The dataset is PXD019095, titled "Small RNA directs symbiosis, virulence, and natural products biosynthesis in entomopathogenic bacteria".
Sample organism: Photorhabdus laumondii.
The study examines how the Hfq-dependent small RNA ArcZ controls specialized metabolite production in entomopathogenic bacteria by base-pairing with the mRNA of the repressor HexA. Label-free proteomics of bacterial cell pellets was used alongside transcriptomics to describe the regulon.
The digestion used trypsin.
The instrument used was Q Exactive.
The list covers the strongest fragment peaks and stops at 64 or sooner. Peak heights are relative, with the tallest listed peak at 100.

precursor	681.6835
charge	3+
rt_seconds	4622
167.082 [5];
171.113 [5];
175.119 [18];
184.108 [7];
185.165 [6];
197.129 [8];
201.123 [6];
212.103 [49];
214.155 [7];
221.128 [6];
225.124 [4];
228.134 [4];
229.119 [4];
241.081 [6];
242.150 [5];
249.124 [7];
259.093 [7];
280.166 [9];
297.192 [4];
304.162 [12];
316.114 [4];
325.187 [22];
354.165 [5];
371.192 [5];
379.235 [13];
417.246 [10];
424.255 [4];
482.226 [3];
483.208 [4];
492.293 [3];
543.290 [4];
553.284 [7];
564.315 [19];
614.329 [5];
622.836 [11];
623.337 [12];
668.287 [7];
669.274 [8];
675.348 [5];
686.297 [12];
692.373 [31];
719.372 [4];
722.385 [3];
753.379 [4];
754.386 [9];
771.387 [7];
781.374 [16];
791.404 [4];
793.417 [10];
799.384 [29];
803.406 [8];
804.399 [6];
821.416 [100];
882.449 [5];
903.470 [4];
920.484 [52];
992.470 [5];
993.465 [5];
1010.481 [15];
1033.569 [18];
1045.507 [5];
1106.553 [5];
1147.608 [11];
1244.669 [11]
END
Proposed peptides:
  QLEEEGLPNLVEQFIER	very high, 99%
Elemental formula: C90H143N23O31 | Calculated mass: 2042.0320 Da | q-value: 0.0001 | Stretches of unproven order: Q1-L2, E4-G6
Explained peaks: y1+ (175.12) | y2+ (304.16) | y3+ (417.25) | y4+ (564.32) | y5+ (692.37) | y6+ (821.42) | y7+ (920.48) | y8+ (1033.57) | y9+ (1147.61) | y10+ (1244.67) | y10++ (622.84) | b2+ (242.15) | b3+ (371.19) | b6+ (686.30) | b7+ (799.38) | b9+ (1010.48) | y5-NH3+ (675.35) | y6-H2O+ (803.41) | b2-NH3+ (225.12) | b3-NH3+ (354.17) | b4-H2O+ (482.23) | b4-NH3+ (483.21) | b6-H2O+ (668.29) | b6-NH3+ (669.27) | b7-H2O+ (781.37) | b9-H2O+ (992.47) | a2+ (214.16) | a7+ (771.39) | int(GL) (171.11) | int(PN-CO) (184.11) | int(VE-CO) (201.12) | int(PN) (212.10) | int(NL) (228.13) | int(VE) (229.12) | int(EE-H2O) (241.08) | int(EE) (259.09) | int(EEG) (316.11) | int(LPN) (325.19) | int(PNLV) (424.26) | y10++ 13C (623.34) | y6-H2O+ 13C (804.40) | b9-H2O+ 13C (993.47)